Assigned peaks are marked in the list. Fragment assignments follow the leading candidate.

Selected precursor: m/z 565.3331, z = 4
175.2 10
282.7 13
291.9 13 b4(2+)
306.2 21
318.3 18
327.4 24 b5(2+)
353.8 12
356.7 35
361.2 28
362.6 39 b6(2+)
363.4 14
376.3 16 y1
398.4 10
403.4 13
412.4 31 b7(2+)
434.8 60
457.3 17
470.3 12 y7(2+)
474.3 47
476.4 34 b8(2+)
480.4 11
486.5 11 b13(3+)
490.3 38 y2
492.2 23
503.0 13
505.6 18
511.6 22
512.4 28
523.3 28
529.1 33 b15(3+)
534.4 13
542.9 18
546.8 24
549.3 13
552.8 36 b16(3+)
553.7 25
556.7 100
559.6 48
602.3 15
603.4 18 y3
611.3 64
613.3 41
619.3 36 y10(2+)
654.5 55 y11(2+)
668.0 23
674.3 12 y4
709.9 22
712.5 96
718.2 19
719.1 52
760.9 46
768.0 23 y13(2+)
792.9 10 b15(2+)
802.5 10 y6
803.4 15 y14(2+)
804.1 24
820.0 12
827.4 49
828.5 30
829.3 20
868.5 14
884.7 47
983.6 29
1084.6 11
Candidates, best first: {"[TMT6plex]-GGHTAAVQALLAHGAALNK[TMT6plex]": "99%"}
PTMs: a TMT 6/10/11-plex tag on the N-terminus and a TMT 6/10/11-plex tag on K19
Elemental formula: C94[13C]8H170N28[15N]2O27
Monoisotopic mass: 2257.3061 Da
Share of listed intensity explained: 26%
Termini: one end was not made by the enzyme
Stretches of unproven order: G1-T4, L10-A12, G14-A15

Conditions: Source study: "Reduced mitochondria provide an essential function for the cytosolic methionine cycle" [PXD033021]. Source species: Paratrimastix pyriformis. Cleavage enzyme: trypsin. How were the spectra acquired? On Orbitrap Fusion, using CID. Fragment masses are of low resolution, good to about 0.5 m/z.